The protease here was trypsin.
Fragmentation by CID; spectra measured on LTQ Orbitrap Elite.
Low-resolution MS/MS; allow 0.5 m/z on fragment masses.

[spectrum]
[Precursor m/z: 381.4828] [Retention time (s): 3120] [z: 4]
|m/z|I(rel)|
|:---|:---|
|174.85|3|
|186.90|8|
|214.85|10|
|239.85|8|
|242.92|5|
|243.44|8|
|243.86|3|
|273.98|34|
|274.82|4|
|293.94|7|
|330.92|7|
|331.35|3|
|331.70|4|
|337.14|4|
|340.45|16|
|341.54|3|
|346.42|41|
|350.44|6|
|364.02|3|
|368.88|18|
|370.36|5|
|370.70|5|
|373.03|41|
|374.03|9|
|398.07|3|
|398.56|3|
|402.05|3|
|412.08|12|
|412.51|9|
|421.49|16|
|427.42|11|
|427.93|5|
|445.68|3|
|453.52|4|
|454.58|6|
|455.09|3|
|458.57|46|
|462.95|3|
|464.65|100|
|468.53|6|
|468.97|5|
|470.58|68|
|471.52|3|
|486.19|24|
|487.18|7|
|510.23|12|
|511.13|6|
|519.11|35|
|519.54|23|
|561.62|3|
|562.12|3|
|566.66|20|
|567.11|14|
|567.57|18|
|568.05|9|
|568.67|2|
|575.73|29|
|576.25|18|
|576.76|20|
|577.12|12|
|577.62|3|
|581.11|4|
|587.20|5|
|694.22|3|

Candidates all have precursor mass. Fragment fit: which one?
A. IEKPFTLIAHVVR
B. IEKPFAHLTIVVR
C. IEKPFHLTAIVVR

Pick B, IEKPFAHLTIVVR. Matched b and y ions: 15 for A, 20 for B and 15 for C.

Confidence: very strong
Ions assigned:
m/z 174.85: y1
m/z 214.85: a2
m/z 242.92: b2
m/z 273.98: y2
m/z 373.03: y3
m/z 374.03: y3 iso1
m/z 412.08: b7^2+
m/z 470.58: y12^3+
m/z 486.19: y4
m/z 487.18: y4 iso1
m/z 510.23: b9-18^2+
m/z 519.11: b9^2+
m/z 566.66: b10-18^2+
m/z 575.73: b10^2+